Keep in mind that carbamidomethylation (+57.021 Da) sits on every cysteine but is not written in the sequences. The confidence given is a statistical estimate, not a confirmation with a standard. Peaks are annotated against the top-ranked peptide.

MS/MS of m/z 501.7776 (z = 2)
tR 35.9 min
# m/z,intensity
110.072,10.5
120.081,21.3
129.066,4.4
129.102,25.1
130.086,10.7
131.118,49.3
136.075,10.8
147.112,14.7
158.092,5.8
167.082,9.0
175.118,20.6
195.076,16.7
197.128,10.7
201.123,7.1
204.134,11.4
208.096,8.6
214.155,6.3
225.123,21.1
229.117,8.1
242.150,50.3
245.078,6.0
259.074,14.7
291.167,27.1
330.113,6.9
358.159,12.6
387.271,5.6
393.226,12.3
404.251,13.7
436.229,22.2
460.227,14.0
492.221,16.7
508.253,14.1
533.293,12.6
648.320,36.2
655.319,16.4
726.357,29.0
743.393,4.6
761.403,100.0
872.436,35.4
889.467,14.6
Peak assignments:
  129.10 y1-H2O
  130.09 y1-NH3
  147.11 y1
  201.12 LS internal
  204.13 y2
  214.16 a2
  225.12 b2-NH3
  229.12 ID internal
  242.15 b2
  245.08 DE internal
  291.17 y3
  358.16 IDE internal
  404.25 y4
  436.23 y8-H2O(2+)
  533.29 y5
  648.32 y6
  743.39 y7-H2O
  761.40 y7
  872.44 y8-NH3
  889.47 y8
Proposed peptide: LQIDELSGK
Probability correct: 0.99
Theoretical neutral mass: 1001.5393 Da
Share of listed intensity explained: 60%
Cleavages seen: 8 of 8
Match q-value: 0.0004
Taxon: Mus musculus
Observed mass: 1001.541 Da
Order taken from the database: none
Likely interfering peptide: QM[+15.9949]AFDFAR (2+), giving y1 175.12, y3 393.23, y4 508.25, y5 655.32, y6 726.36

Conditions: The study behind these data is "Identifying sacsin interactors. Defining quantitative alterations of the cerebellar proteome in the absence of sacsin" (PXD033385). The study's record names Homo sapiens and Mus musculus. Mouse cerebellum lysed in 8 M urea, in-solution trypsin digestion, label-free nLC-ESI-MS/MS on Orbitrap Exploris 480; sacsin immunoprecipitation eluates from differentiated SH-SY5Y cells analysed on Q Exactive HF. Experimental condition: strain: C57BL/6; material: cerebellum; genotype: Sacs knockout; extract: whole tissue lysate (8 M urea); method: Orbitrap Exploris 480. The digesting enzyme was trypsin. Fragmented using HCD.